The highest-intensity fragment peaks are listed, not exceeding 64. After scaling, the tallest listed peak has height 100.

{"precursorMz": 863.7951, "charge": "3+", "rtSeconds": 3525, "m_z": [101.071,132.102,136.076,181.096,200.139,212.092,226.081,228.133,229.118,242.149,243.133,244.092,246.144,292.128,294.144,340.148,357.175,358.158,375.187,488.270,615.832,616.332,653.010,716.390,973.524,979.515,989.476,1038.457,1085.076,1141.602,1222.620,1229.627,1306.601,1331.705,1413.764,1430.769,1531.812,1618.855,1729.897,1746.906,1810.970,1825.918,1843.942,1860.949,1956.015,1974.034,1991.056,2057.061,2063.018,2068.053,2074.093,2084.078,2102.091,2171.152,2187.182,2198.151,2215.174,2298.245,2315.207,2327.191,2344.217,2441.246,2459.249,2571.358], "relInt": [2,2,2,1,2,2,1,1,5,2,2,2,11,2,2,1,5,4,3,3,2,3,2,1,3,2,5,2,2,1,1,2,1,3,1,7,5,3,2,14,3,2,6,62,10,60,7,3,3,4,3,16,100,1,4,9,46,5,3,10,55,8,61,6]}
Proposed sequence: YQQQGRLDKLTVTSQNLQLENL (99%)
Modified residues: none
Elemental formula: C111H185N33O38
Calculated mass: 2588.3558 Da
Precursor mass error: +2.9 ppm
Matched intensity: 80%
Bonds covered: 14 of 21
Observed mass: 2588.363 Da
Marked peaks: 2102.091: b18, 1860.949: b16, 1974.034: b17, 2344.217: b20, 2215.174: b19, 2084.078: b18-H2O, 1746.906: b15, 246.144: y2, 1956.015: b17-H2O, 2327.191: b20-NH3, 2198.151: b19-NH3, 2441.246: b21-NH3, 1430.769: b12, 989.476: b8, 2298.245: y20, 229.118: y2-NH3, 1531.812: b13, 357.175: y3-H2O, 2187.182: a19, 358.158: y3-NH3, 1810.970: y16-H2O, 1331.705: b11, 2074.093: a18, 1618.855: b14, 616.332: y5, 488.270: y4, 375.187: y3, 292.128: b2, 243.133: internal LE, 1229.627: b21++, 242.149: internal LQ, 136.076: imm Y, 244.092: internal EN, 132.102: y1, 615.832: b10++, 101.071: imm Q, 228.133: y2-H2O, 226.081: internal EN-H2O

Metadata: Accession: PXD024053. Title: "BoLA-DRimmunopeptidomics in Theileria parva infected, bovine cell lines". This one is from Bos taurus. The spectra come from peptides that were not subjected to protease digestion.